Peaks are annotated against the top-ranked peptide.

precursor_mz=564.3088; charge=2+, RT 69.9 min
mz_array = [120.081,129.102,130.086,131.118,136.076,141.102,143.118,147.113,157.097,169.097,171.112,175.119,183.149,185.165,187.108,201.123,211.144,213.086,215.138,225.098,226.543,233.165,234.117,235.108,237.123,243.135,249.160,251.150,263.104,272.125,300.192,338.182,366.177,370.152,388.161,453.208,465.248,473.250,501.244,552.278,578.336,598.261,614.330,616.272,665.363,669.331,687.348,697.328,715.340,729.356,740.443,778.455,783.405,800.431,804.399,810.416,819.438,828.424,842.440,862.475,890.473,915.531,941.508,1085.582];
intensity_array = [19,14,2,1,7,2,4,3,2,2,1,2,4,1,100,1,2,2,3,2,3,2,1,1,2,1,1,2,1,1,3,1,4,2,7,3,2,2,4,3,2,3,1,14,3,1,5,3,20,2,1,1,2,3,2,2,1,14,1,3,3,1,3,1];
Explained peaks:
136.076,immonium Y
169.097,y2-H2O
183.149,int LP-CO
187.108,y2
211.144,int LP
225.098,int SH
251.150,int HL
300.192,y3
338.182,int SHL
366.177,int HLD
370.152,b3-H2O
388.161,b3
453.208,int SHLD
465.248,int HLDV
473.250,a4
501.244,b4
598.261,b5-H2O
616.272,b5
687.348,a6
697.328,b6-H2O
715.340,b6
800.431,a7
810.416,b7-H2O
828.424,b7
941.508,b8
Candidate peptides: {"YSHLDVILPA": "firm, 99%"}
Modified residues: none; Formula: C53H82N12O15; Calculated mass: 1126.6023 Da; Intensity explained: 68%; Backbone bonds with an ion: 6 of 9; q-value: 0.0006; Observed mass: 1126.603 Da; Peptide ends: one end was not made by the enzyme; Order not shown by the fragments: Y1-H3, P9-A10

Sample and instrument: Taxon: Fervidobacterium pennivorans DSM 9078. Sample details: strain: DSM 9078; genome: CP003260. The sample was digested using trypsin. The spectra were recorded on Orbitrap Exploris 480.